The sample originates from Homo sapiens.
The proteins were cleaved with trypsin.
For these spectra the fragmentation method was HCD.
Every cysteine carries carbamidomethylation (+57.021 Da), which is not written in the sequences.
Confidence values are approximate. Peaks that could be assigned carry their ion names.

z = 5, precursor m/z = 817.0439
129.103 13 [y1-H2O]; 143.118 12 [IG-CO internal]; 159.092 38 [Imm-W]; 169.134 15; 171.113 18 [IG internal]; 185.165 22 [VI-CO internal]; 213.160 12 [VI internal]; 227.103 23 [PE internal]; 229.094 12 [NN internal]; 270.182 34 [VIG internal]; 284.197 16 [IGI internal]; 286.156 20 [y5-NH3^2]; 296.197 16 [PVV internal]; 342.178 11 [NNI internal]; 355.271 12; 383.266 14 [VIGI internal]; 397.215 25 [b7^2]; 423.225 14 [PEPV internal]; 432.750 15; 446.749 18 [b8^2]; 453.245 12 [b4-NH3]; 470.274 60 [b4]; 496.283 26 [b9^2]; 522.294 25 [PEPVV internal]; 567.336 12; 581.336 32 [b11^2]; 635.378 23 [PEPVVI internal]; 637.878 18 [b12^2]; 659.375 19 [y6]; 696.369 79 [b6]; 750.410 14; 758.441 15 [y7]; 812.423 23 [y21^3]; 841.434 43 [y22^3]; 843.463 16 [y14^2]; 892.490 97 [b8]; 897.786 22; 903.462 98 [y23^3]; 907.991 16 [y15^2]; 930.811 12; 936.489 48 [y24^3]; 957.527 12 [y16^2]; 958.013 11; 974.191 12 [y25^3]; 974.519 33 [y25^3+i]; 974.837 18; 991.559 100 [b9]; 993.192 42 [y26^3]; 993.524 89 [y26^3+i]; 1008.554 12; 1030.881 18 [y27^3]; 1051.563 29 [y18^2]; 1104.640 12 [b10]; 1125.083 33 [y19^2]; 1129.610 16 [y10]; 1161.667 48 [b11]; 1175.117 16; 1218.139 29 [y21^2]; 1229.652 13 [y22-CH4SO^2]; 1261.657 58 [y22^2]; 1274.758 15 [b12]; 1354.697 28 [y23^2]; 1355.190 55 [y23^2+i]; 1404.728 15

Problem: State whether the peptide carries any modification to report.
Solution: Yes, the peptide carries oxidation on M18.

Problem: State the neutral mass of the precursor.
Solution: That works out to 4080.183 Da: (m/z − 1.00728) × 5.

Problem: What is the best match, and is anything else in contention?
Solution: KNNIPEPVVIGIVWSSVM(ox)STVEWNKKEELVAEQAIK, 99%

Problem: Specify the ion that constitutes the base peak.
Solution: The peak at m/z 991.559 is assigned to b9, which represents the first 9 residues (KNNIPEPVV), charge 1+.

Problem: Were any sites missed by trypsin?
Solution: Missed cleavage count: 3; located after K1, K25 and K26.

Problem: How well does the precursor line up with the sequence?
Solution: Referenced to the computed m/z of 817.0394, the error is +5.5 ppm.